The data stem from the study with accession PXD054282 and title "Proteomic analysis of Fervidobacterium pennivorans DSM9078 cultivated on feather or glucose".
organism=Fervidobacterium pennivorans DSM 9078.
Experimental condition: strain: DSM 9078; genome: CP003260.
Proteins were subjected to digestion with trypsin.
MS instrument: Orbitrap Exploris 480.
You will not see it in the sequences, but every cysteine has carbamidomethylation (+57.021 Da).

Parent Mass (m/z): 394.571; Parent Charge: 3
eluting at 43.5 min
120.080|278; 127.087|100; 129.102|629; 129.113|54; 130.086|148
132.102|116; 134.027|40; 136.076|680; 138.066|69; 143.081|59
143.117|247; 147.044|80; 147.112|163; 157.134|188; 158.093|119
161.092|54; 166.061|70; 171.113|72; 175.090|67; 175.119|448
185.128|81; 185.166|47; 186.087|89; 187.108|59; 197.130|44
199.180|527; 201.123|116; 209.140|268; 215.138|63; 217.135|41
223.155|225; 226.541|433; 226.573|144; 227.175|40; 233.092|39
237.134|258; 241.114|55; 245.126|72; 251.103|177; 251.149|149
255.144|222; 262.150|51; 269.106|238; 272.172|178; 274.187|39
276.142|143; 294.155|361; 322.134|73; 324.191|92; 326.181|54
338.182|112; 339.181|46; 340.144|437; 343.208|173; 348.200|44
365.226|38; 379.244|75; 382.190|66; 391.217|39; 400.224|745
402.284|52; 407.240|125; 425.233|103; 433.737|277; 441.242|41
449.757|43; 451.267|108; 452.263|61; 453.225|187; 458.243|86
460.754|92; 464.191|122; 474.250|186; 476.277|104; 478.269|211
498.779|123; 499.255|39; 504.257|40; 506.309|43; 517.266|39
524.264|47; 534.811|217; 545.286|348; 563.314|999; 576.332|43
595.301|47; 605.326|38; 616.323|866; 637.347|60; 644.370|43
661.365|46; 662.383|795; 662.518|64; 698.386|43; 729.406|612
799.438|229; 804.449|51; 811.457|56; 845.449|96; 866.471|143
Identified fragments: y_1 +R 175.119, y_2 +S 262.150, y_4 +TI 476.277, y_5 +S 563.314, y_6 +V 662.383, y_7 +H 799.438, y_7++ 400.224, y_8++ +V 449.757, y_9++ +G 478.269, y_10++ +L 534.811, b_2 +LL 227.175, y_1-NH3 158.093, y_2-NH3 245.126, y_6-H2O 644.370, y_7-H2O++ 391.217, y_8-NH3++ 441.242, a_2 199.180, int GVH 294.155, int LGVH 407.240, immonium R 129.113
Top candidate: LLGVHVSTISR
P(correct): 99%
Could also be: none found
Modified residues: none
Molecular formula: C52H92N16O15
Bonds covered: 9 of 10
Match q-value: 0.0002
Protein match: DNA-directed RNA polymerase specialized sigma subunit, sigma24 (Ferpe_1563, H9UDN7)
Species: Fervidobacterium pennivorans
Observed mass: 1180.691 Da
Order not fixed by the main ion series: T8-I9
Looks chimeric with: IAMHIAAMAPR, charge 3, m/z 394.55; its peaks: b_2 185.128, y_2 272.172, y_3 343.208, b_4 453.225, y_4 474.250, y_5 545.286, y_6 616.323, b_6 637.347, y_7 729.406, y_8 866.471